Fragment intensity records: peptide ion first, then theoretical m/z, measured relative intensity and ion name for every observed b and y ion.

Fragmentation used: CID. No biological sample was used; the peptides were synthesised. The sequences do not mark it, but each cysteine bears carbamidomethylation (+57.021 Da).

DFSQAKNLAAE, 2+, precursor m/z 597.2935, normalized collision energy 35
219.098 240 y2
263.103 50 b2
290.135 60 y3
350.135 30 b3
403.219 20 y4
422.730 10 y8^2
452.730 30 b8^2
466.246 150 y9^2
478.193 40 b4
488.248 290 b9^2
517.262 60 y5
523.767 999 b10^2
539.780 70 y10^2
549.230 160 b5
645.357 130 y6
677.325 40 b6
716.394 160 y7
791.368 40 b7
844.452 50 y8
904.452 220 b8
931.484 100 y9
975.489 669 b9
1046.526 350 b10

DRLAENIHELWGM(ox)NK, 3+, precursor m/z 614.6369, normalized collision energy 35
261.156 36 y2
272.135 36 b2
385.219 36 b3
408.191 18 y3
456.257 18 b4
465.213 178 y4
475.246 303 b8^2
515.742 178 y8^2
539.767 999 b9^2
572.284 54 y9^2
585.299 107 b5
596.309 553 b10^2
629.306 54 y10^2
651.292 303 y5
689.349 125 b11^2
699.342 196 b6
717.860 143 b12^2
729.346 36 y12^2
764.376 321 y6
785.888 89 y13^2
791.378 143 b13^2
812.426 553 b7
848.399 161 b14^2
893.419 375 y7
949.485 36 b8
1030.477 89 y8

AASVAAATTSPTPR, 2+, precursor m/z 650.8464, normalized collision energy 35
272.172 100 y2
329.182 40 b4
373.219 40 y3
400.219 80 b5
470.272 829 y4
471.256 310 b6
486.759 10 y10^2
536.293 60 y11^2
542.293 130 b7
557.304 999 y5
579.809 20 y12^2
615.328 10 y13^2
658.352 370 y6
744.389 220 b9
759.400 480 y7
830.437 330 y8
831.421 350 b10
901.474 280 y9
972.511 190 y10
1029.521 100 b12

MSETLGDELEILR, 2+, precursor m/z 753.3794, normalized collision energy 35
288.203 70 y2
348.122 30 b3
401.287 90 y3
449.170 60 b4
472.756 10 y8^2
529.298 30 y9^2
530.330 170 y4
562.254 100 b5
579.822 10 y10^2
619.276 50 b6
643.414 100 y5
644.343 90 y11^2
687.859 40 y12^2
734.303 50 b7
772.456 100 y6
863.345 40 b8
887.483 170 y7
944.505 999 y8
976.429 50 b9
1057.589 200 y9
1105.472 50 b10
1158.636 130 y10
1218.556 50 b11
1287.679 30 y11
1331.640 40 b12
1374.711 20 y12

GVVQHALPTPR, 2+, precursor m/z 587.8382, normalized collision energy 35
175.119 40 y1
256.166 70 b3
272.172 70 y2
292.182 20 y5^2
327.700 10 y6^2
373.219 50 y3
384.224 20 b4
396.230 250 y7^2
452.256 110 b9^2
460.259 80 y8^2
470.272 999 y4
500.782 20 b10^2
509.793 310 y9^2
521.283 330 b5
559.327 70 y10^2
583.356 260 y5
592.320 110 b6
654.393 599 y6
705.404 769 b7
791.452 619 y7
802.457 30 b8
903.505 70 b9
919.511 150 y8
1000.557 20 b10
1018.579 30 y9

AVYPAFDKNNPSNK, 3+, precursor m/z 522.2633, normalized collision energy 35
171.113 60 b2
334.176 80 b3
445.241 10 y4
502.266 10 b5
560.775 10 b10^2
567.781 20 y10^2
616.307 519 y11^2
697.839 999 y12^2
747.373 20 y13^2

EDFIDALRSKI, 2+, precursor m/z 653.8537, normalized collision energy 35
245.077 120 b2
260.197 24 y2
344.229 36 y6^2
347.229 84 y3
392.145 277 b3
401.743 48 y7^2
458.285 60 y8^2
480.743 24 b8^2
503.330 313 y4
505.229 96 b4
524.259 24 b9^2
531.819 891 y9^2
588.306 518 b10^2
589.332 253 y10^2
616.414 265 y5
620.256 132 b5
687.451 614 y6
691.293 60 b6
802.478 999 y7
804.377 84 b7
915.562 265 y8
960.479 241 b8
1047.510 96 b9
1062.631 72 y9
1175.605 96 b10

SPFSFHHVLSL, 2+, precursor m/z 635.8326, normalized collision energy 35
219.134 90 y2
332.160 80 b3
419.193 30 b4
420.693 60 b7^2
426.740 20 y7^2
431.286 10 y4
470.227 320 b8^2
526.769 999 b9^2
543.790 150 y9^2
566.261 20 b5
568.345 100 y5
570.285 689 b10^2
592.317 90 y10^2
703.320 50 b6
705.404 80 y6
840.379 90 b7
852.473 50 y7
939.505 350 y8
1052.531 170 b9
1086.573 40 y9

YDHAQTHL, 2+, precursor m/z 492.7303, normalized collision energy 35
269.161 70 y2
279.098 40 b2
353.685 999 y6^2
370.208 70 y3
411.199 130 y7^2
416.156 140 b3
427.183 599 b7^2
487.194 20 b4
498.267 10 y4
569.304 230 y5
615.252 60 b5
706.363 110 y6
716.300 40 b6
821.390 10 y7
853.359 20 b7